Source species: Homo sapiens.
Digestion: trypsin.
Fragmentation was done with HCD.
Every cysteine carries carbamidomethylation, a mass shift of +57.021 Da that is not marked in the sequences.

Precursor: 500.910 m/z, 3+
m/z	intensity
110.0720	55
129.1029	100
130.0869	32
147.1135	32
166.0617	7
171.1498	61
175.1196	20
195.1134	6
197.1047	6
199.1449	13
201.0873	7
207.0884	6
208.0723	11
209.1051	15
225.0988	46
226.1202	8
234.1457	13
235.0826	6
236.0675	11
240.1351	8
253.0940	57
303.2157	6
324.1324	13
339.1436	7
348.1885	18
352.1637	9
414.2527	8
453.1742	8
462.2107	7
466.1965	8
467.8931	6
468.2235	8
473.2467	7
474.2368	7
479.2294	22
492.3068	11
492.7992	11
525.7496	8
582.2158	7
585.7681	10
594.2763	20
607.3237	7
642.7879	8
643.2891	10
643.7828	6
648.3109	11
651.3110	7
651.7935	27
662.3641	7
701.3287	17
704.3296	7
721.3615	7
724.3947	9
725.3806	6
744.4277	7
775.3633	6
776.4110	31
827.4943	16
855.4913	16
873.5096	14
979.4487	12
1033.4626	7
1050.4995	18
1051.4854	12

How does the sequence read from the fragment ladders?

Precursor m/z 500.910 at 3+ works out to 1499.708 Da neutral mass.

y ladder, read from the C-terminal end, beginning with water plus a proton (19.018):
y1 147.1135: +128.0957 = K
y2 234.1457: +87.0322 = S
y3 348.1885: +114.0428 = N
y4 479.2294: +131.0409 = M
y5 607.3237: +128.0943 = K
y6 721.3615: +114.0378 = N
y8 979.4487: +258.0872 = perhaps E + E
y9 1050.4995: +71.0508 = A
Interval from the last y ion to the full peptide (MH+): 450.22 = an open gap

For the b series, read from the N-terminus and start from a proton (1.007):
b2 199.1449: +198.1376 = perhaps V + V
b? 651.3110: +452.1661 = an open gap

Given the precursor mass, the b ion at 199.1449 and the y ion at 1050.4995 break bonds that are 252.08 apart: a gap, perhaps D + H
Given the precursor mass, the b ion at 651.3110 and the y ion at 979.4487 break bonds that are 129.04 apart: E
Given the precursor mass, the b ion at 651.3110 and the y ion at 721.3615 break bonds that are 129.05 apart: E

From these steps alone: <gap 198.1376><gap 252.08>AEENKMNSK.

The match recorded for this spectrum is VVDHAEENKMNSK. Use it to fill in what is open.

198.1376 = VV (calculated 198.137)
252.08 = DH (calculated 252.086)
Whole peptide: calculated 1499.704 Da, measured 1499.708.

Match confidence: 99%
Ion assignments:
110.0720,immonium H
129.1029,y1-H2O
130.0869,y1-NH3
147.1135,y1
171.1498,a2
199.1449,b2
201.0873,int. AE
209.1051,int. HA
225.0988,int. DH-CO
226.1202,b4++
234.1457,y2
253.0940,int. DH
324.1324,int. DHA
348.1885,y3
352.1637,int. VDH
453.1742,int. DHAE
479.2294,y4
525.7496,y9++
585.7681,y10-NH3++
594.2763,y10++
607.3237,y5
642.7879,y11-H2O++
643.2891,y11-H2O++ 13C
651.3110,b6
651.7935,y11++
701.3287,y12++
721.3615,y6
979.4487,y8
1033.4626,y9-NH3
1050.4995,y9